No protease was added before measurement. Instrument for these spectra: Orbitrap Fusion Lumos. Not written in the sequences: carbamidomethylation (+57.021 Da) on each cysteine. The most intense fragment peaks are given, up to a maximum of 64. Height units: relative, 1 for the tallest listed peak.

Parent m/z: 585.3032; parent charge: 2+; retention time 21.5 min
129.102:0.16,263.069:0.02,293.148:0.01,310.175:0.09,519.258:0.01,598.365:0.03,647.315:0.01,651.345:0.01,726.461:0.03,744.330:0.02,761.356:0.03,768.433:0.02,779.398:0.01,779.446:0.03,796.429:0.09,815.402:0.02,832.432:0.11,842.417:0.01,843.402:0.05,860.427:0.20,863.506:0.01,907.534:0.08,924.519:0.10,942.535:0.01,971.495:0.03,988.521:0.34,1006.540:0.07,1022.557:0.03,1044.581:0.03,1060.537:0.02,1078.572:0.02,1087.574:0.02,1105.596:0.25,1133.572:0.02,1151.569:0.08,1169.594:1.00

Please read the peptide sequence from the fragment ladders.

The precursor appears at m/z 585.3032 with charge 2+; its neutral mass is 1168.592 Da.

y ions, from the C-terminus, starting at water plus a proton (19.018):
y2 310.175: +291.157 = a gap that may be K + Y (this step gives no order)
y ion 651.345: +341.170 = a stretch that the mass alone does not identify
y ion 907.534: +256.189 = a mass that would fit K + K
y ion 1022.557: +115.023 = D
Difference between MH+ and the last y ion: 147.04 = M(+15.99)

From the N-terminus, the b series, with one proton (1.007) as its origin:
b2 263.069: +262.062 = a gap that may be D + M(+15.99), or M + M (this step gives no order)
b4 519.258: +256.189 = a mass that would fit K + K
b5 647.315: +128.057 = Q
b6 761.356: +114.041 = N
b7 860.427: +99.071 = V
b8 988.521: +128.094 = K
Gap from the last b ion to MH+ - H2O: 163.07 = Y

These steps get as far as M[+15.9949]D<gap 256.189>QNVKY, leaving the gaps open.

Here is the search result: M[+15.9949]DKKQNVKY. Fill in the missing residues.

KK weighs 256.190, for the gap of 256.189.
Whole peptide: calculated 1168.591 Da, measured 1168.592.

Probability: 0.99
Peak assignments:
* 310.18 = y2
* 651.35 = y5
* 907.53 = y7
* 1022.56 = y8
* 263.07 = b2
* 519.26 = b4
* 647.32 = b5
* 761.36 = b6
* 860.43 = b7
* 988.52 = b8
* 293.15 = y2-17
* 744.33 = b6-17
* 796.43 = b7-64
* 842.42 = b7-18
* 843.40 = b7-17
* 924.52 = b8-64
* 971.50 = b8-17
* 832.43 = a7
* 1169.59 = prec